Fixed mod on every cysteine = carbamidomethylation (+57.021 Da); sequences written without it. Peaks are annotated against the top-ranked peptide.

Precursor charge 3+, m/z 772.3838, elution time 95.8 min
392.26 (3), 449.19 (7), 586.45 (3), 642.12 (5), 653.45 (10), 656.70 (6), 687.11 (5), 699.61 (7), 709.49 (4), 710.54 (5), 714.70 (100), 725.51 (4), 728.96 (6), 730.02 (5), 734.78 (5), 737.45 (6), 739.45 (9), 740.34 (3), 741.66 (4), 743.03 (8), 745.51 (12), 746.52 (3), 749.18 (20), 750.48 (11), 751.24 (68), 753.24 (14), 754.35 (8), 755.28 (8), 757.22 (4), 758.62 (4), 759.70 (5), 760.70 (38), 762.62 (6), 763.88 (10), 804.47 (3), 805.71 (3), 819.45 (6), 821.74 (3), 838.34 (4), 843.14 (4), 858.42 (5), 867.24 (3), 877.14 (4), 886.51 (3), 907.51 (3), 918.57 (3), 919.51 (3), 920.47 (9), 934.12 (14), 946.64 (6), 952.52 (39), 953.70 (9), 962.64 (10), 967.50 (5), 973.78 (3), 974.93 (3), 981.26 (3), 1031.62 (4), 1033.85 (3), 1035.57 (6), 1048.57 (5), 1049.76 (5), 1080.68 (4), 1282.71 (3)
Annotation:
y4 392.26
y5 449.19
y8 819.45
y9 920.47
y14^2+ 739.45
b6 709.49
b7 838.34
b8 967.50
b9 1080.68
b11 1282.71
b13^2+ 749.18
b16^2+ 934.12
b17^2+ 962.64
Match: E(-18.01)NKNLQEEISDLTEQLGSTGK 40%; or ENKNLQE(-18.01)EISDLTEQLGSTGK 30%; or ENKNLQEE(-18.01)ISDLTEQLGSTGK 5%
Observed mass: 2314.130 Da

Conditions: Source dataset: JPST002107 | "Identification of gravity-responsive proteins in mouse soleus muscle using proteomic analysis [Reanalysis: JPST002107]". Sampled organism(s): Mus musculus. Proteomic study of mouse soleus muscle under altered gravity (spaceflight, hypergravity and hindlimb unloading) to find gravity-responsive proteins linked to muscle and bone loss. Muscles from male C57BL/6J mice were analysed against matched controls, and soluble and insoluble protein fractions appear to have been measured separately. Recorded for this sample: strain: C57BL/6J; material: soleus muscle; treatment: hindlimb unloading. The enzyme used for digestion was trypsin. Acquisition was done on LTQ Orbitrap Elite. Expect fragment mass errors of up to 0.5 m/z.